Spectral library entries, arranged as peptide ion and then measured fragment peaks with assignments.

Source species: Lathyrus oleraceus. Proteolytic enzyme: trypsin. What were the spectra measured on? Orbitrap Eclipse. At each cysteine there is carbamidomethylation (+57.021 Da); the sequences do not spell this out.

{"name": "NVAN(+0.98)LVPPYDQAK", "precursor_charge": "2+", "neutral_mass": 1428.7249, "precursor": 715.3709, "x": [120.08, 127.09, 129.10, 136.08, 141.10, 169.10, 186.12, 214.12, 282.18, 285.16, 286.14, 300.16, 327.20, 346.21, 353.22, 358.18, 371.23, 383.16, 399.22, 400.18, 409.71, 414.20, 442.23, 454.23, 461.24, 468.25, 473.20, 485.27, 495.26, 496.24, 512.28, 513.27, 567.32, 584.34, 595.31, 601.26, 612.34, 624.30, 644.31, 651.28, 672.30, 690.31, 706.34, 721.35, 728.84, 800.39, 801.39, 818.40, 917.47, 1030.55, 1145.59, 1216.62], "RelativeIntensity": [11, 11, 11, 14, 16, 21, 214, 113, 11, 46, 18, 27, 16, 15, 17, 10, 11, 17, 20, 115, 15, 11, 11, 20, 22, 25, 76, 40, 18, 34, 16, 104, 23, 11, 17, 35, 39, 13, 20, 22, 44, 55, 16, 70, 13, 60, 23, 1000, 93, 25, 34, 62], "ann": ["", "", "y1-H2O", "immonium Y", "", "", "a2", "b2", "", "b3", "internal-VAN(+0.98)", "internal-AN(+0.98)L", "", "y3", "", "internal-PPY", "", "b4-NH3", "internal-VAN(+0.98)L", "b4", "y7 2+", "", "", "", "y4", "", "internal-PPYD", "a5", "b5-H2O", "b5-NH3", "", "b5", "", "a6", "b6-NH3", "internal-PPYDQ", "b6", "y5", "", "", "internal-PPYDQA", "", "", "y6", "", "y7-H2O", "", "y7", "y8", "", "y10", "y11"]}
ID confidence: 0.99

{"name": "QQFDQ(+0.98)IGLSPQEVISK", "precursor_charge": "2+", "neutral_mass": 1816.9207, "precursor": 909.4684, "x": [120.08, 128.08, 129.06, 129.10, 130.09, 146.09, 147.11, 181.50, 211.12, 212.10, 216.13, 223.07, 226.12, 234.14, 239.11, 240.10, 245.08, 257.12, 263.10, 312.16, 313.15, 347.23, 355.16, 359.17, 374.13, 386.18, 387.17, 391.16, 392.15, 404.19, 426.23, 439.16, 442.19, 446.30, 454.23, 456.19, 484.19, 485.17, 501.21, 502.20, 505.23, 513.27, 520.21, 541.26, 567.31, 575.34, 603.25, 612.30, 613.23, 614.22, 630.25, 631.24, 636.33, 648.26, 654.35, 693.36, 698.32, 711.37, 716.33, 726.31, 743.34, 744.34, 745.33, 800.45, 824.45, 877.95, 887.48, 891.97, 892.45, 900.97, 912.47, 913.44, 914.44, 932.46, 983.47, 1000.53, 1001.54, 1019.49, 1039.59, 1040.57, 1045.48, 1057.59, 1058.59, 1077.99, 1117.52, 1170.67, 1171.68, 1216.59, 1225.59, 1282.70, 1299.73, 1300.72, 1354.64, 1355.64, 1414.75, 1415.75, 1454.71, 1561.83, 1562.82, 1567.79], "RelativeIntensity": [192, 81, 101, 68, 43, 99, 73, 34, 48, 68, 33, 40, 122, 296, 188, 459, 256, 266, 140, 39, 41, 208, 233, 46, 56, 74, 168, 34, 273, 58, 40, 34, 104, 156, 203, 56, 33, 58, 155, 422, 35, 44, 56, 136, 91, 100, 34, 39, 50, 43, 167, 257, 34, 59, 101, 43, 44, 92, 37, 55, 92, 132, 43, 532, 92, 39, 479, 59, 67, 727, 31, 85, 108, 38, 49, 105, 161, 36, 36, 49, 33, 723, 1000, 42, 31, 153, 371, 34, 32, 48, 65, 149, 39, 92, 48, 191, 70, 34, 247, 37], "ann": ["immonium F", "", "", "y1-H2O", "y1-NH3", "", "y1", "", "", "", "y2-H2O", "", "internal-PQ", "y2", "b2-H2O", "b2-NH3", "internal-DQ(+0.98)", "b2", "internal-FD", "", "internal-SPQ", "y3", "internal-PQE", "", "", "b3-H2O", "b3-NH3", "internal-QFD", "internal-FDQ(+0.98)", "b3", "internal-LSPQ", "", "internal-SPQE", "y4", "internal-PQEV", "", "", "", "b4-H2O", "b4-NH3", "internal-FDQ(+0.98)I", "", "", "", "internal-PQEVI", "y5", "", "", "", "", "b5-H2O", "", "", "b5", "internal-PQEVIS", "", "", "", "", "", "b6-H2O", "", "", "y7", "", "", "y8", "", "", "", "", "b8-H2O", "", "", "", "", "", "", "y10-H2O", "y10-NH3", "", "y10", "", "", "", "y11", "", "", "b11-H2O", "", "y12", "", "b12-H2O", "", "y13", "", "", "", "", ""]}
ID confidence: 0.99

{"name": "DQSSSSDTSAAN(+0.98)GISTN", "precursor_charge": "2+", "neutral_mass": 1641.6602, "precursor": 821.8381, "x": [129.07, 129.10, 133.05, 133.06, 134.99, 143.08, 143.12, 148.88, 161.09, 171.08, 175.12, 178.05, 189.09, 199.07, 210.03, 216.10, 217.08, 223.99, 227.07, 234.11, 240.13, 242.00, 244.09, 258.15, 268.09, 285.12, 286.10, 286.14, 303.13, 311.17, 313.11, 315.13, 321.14, 329.18, 331.13, 357.18, 373.18, 382.13, 384.15, 400.15, 400.22, 402.16, 430.16, 435.02, 436.01, 442.16, 453.03, 469.17, 478.18, 487.18, 487.25, 497.24, 515.25, 529.19, 547.20, 556.20, 565.21, 592.22, 598.28, 600.23, 606.27, 618.23, 620.26, 634.23, 677.31, 687.26, 705.27, 707.26, 728.32, 735.28, 774.29, 790.29, 792.31, 808.30, 814.35, 815.34, 818.36, 859.31, 877.33, 887.37, 895.32, 897.38, 909.35, 930.34, 946.48, 948.36, 962.38, 966.36, 1019.39, 1037.40, 1061.48, 1062.50, 1125.49, 1126.49, 1134.42, 1173.43, 1189.49, 1190.49, 1191.44, 1209.45], "RelativeIntensity": [55, 58, 54, 1000, 53, 163, 64, 55, 186, 110, 112, 54, 328, 67, 243, 142, 207, 148, 190, 655, 73, 540, 661, 80, 57, 318, 94, 76, 367, 66, 178, 80, 437, 53, 219, 68, 52, 70, 88, 183, 82, 53, 62, 58, 55, 55, 110, 51, 64, 78, 67, 52, 54, 86, 92, 63, 61, 50, 74, 61, 77, 59, 51, 53, 133, 83, 89, 112, 62, 61, 55, 59, 118, 123, 73, 93, 52, 83, 136, 63, 63, 65, 72, 104, 64, 190, 62, 146, 82, 63, 142, 332, 271, 627, 54, 58, 236, 550, 94, 180], "ann": ["", "", "", "y1", "", "internal-AA", "", "", "internal-TS-CO", "internal-TS-H2O", "", "", "internal-TS", "", "", "a2", "y2-NH3", "", "b2-NH3", "y2", "internal-GIS-H2O", "", "b2", "internal-GIS", "", "", "", "internal-N(+0.98)GI", "a3", "", "b3-H2O", "internal-AAN(+0.98)G", "y3", "", "b3", "internal-AN(+0.98)GI", "", "", "", "b4-H2O", "", "", "", "", "", "", "", "", "", "b5-H2O", "", "", "", "", "", "", "", "b6", "", "", "y6", "", "", "", "y7", "", "", "", "", "", "", "b8-H2O", "", "b8", "", "", "y9-NH3", "", "b9-H2O", "", "b9", "", "", "", "", "b10-H2O", "", "b10", "b11-H2O", "b11", "", "", "", "", "b12-H2O", "", "", "", "b13-H2O", "b13"]}
ID confidence: 0.95